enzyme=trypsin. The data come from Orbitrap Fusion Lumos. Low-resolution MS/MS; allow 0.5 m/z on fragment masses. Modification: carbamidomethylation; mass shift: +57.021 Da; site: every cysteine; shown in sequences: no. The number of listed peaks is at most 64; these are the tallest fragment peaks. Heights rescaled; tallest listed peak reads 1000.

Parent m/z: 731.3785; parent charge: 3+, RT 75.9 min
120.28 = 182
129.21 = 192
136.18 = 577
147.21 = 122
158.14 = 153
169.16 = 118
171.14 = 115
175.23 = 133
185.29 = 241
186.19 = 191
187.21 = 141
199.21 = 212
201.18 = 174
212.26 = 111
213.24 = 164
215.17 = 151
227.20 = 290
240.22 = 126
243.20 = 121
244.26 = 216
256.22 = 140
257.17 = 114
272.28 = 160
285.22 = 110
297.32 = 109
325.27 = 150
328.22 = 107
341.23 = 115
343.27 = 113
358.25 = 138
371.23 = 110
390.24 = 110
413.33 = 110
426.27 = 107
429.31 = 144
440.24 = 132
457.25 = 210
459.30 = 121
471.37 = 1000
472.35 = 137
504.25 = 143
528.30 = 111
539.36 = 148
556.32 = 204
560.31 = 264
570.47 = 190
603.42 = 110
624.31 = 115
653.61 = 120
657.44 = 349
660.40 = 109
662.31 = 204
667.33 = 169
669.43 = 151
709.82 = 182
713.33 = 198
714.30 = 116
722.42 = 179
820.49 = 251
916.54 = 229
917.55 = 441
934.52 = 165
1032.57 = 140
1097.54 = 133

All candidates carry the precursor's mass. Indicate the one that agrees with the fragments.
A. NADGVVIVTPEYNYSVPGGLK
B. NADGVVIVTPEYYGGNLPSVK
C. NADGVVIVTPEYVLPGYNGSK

Candidate A.

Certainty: confident
Fragment ions:
y5: 471.37
imm(Y): 136.18
y9-NH3 or y17^2: 917.55
y7: 657.44
y8: 820.49
y9-H2O: 916.54
b5: 457.25
y12^2: 662.31
b6: 556.32
y6: 570.47
y9: 934.52
a2: 158.14
b7: 669.43
b11-H2O^2 or b6-NH3: 539.36
b4: 358.25
y5+i: 472.35
y10: 1097.54
b5-NH3: 440.24
y1: 147.21
y2-NH3: 243.20
a6: 528.30